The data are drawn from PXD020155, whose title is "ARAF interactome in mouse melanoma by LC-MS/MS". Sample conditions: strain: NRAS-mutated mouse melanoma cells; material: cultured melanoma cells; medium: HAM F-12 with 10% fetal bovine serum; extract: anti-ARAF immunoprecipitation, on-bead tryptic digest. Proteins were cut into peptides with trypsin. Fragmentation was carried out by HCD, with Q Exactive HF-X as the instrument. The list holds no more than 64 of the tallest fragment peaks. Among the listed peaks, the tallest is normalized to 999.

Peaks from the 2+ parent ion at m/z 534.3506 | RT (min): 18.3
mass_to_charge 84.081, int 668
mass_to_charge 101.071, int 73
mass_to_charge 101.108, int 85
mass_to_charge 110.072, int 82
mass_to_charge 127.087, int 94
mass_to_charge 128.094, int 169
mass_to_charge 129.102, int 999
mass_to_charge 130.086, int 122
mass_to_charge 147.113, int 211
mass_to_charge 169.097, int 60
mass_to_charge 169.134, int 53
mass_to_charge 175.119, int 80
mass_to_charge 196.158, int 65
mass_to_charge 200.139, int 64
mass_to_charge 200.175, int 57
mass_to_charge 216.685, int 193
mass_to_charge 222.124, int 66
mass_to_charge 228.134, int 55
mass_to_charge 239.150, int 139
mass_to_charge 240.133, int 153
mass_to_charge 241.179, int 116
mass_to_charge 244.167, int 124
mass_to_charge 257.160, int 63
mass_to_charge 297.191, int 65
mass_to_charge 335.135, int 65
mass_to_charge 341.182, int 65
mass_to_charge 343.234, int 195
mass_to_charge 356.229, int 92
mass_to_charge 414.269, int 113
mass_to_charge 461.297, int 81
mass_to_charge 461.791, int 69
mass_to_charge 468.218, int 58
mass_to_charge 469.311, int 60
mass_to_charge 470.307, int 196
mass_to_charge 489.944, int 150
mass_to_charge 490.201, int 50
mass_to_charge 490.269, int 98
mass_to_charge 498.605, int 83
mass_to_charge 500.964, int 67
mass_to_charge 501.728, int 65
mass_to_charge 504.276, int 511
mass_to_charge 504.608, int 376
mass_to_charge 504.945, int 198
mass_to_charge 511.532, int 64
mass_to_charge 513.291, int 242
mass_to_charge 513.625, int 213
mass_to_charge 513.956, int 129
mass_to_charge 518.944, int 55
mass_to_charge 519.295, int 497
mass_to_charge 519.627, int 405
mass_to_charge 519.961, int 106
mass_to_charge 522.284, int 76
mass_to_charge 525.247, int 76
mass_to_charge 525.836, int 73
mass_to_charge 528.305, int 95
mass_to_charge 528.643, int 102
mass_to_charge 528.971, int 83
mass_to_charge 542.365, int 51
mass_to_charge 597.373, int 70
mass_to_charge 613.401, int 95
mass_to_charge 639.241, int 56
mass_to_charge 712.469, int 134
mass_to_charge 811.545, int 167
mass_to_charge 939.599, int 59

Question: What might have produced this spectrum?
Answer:
  KQVVAKAPVK (prob. 0.99)

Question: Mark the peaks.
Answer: 147.113 y1 | 343.234 y3 | 414.269 y4 | 542.365 y5 | 613.401 y6 | 712.469 y7 | 811.545 y8 | 939.599 y9 | 470.307 y9^2 | 257.160 b2 | 356.229 b3 | 461.297 b9^2 | 129.102 y1-H2O | 130.086 y1-NH3 | 461.791 y9-NH3^2 | 239.150 b2-H2O | 240.133 b2-NH3 | 101.108 a1 | 525.836 p-NH3^2 | 297.191 internal-KAP | 84.081 immonium K-NH3 | 101.071 immonium Q

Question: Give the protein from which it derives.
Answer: Nucleolar and coiled-body phosphoprotein 1 (Nolc1, E9Q5C9), residues 255 to 264; number of other genes with the same peptide: 1.